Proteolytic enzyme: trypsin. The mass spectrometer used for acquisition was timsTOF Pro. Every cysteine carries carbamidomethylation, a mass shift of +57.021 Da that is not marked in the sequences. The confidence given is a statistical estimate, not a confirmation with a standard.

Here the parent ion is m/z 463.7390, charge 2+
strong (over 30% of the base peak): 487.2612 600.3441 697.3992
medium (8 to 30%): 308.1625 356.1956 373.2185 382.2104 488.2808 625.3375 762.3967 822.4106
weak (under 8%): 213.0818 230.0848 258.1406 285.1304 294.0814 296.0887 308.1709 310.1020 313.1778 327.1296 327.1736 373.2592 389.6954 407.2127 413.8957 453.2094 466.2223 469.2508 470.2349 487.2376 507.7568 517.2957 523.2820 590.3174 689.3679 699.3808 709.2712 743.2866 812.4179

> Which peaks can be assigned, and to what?
y3 373.2185, y4 487.2612, y5 600.3441, y6 697.3992, y7 812.4179, b3 327.1296, y3-NH3 356.1956, y4-H2O 469.2508, y4-NH3 470.2349, b3-NH3 310.1020

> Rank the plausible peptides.
NDPINPTR (near certain)

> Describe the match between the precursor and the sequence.
Error in ppm: +1.8 (calculated m/z 463.7381).

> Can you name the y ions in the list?
y3, y4, y5, y6 and y7.

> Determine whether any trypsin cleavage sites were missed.
No missed sites.

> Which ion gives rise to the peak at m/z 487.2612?
The peak at m/z 487.2612 is y4: the last 4 residues (NPTR), charge 1+.